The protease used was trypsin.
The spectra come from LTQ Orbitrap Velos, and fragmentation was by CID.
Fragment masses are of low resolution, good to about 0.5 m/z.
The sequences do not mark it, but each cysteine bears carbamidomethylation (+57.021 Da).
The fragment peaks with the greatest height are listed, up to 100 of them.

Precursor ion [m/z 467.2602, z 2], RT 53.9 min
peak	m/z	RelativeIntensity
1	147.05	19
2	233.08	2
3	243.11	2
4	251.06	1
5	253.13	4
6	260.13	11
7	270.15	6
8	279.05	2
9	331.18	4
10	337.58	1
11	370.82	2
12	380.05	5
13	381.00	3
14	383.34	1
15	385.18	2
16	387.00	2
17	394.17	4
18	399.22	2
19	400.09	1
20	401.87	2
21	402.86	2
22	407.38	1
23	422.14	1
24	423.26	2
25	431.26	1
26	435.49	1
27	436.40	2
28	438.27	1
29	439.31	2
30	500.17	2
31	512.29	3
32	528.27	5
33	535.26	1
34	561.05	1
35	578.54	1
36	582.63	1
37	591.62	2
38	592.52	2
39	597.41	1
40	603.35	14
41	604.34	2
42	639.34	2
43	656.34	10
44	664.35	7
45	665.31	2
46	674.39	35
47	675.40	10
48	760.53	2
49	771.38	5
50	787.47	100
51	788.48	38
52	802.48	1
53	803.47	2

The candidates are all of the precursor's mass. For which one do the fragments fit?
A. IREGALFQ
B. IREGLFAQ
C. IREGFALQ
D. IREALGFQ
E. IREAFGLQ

The answer is IREGFALQ, option C.

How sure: 99%
Fragment assignments: y1 = 147.05; y2-17 = 243.11; b2-17 = 253.13; y2 = 260.13; b2 = 270.15; y3 = 331.18; b7^2 = 394.17; b3 = 399.22; b5 = 603.35; b5 M+1 = 604.34; b6-18 = 656.34; y6 = 664.35; y6 M+1 = 665.31; b6 = 674.39; b6 M+1 = 675.40; b7 = 787.47; b7 M+1 = 788.48